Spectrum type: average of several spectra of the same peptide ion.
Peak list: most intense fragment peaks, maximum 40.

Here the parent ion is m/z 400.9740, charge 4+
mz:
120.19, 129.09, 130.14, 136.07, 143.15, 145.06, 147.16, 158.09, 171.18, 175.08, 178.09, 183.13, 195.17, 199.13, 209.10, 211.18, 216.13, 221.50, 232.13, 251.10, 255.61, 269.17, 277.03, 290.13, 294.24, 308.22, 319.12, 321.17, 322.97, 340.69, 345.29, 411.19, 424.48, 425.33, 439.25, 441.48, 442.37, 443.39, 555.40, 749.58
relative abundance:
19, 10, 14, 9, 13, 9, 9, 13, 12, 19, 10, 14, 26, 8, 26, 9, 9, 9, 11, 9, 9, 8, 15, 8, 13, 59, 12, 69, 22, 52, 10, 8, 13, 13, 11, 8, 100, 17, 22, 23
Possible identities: {"VAHMVSGAVGHIPLGR": "almost certain, 99%"}
Modifications: none
Elemental formula: C70H117N23O18S
Bonds covered: 9 of 15
Order taken from the database: V1-A2, V5-V9, G10-H11
Peak identities:
- 143.15: a2
- 158.09: y1-NH3
- 171.18: b2
- 175.08: y1
- 232.13: y2
- 308.22: b3
- 345.29: y3
- 439.25: b4
- 442.37: y4
- 443.39: y4 13C
- 555.40: y5
- 749.58: y7

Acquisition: Taxon: Zea mays. MS/MS fragmentation: HCD. Expect fragment mass errors of up to 0.5 m/z.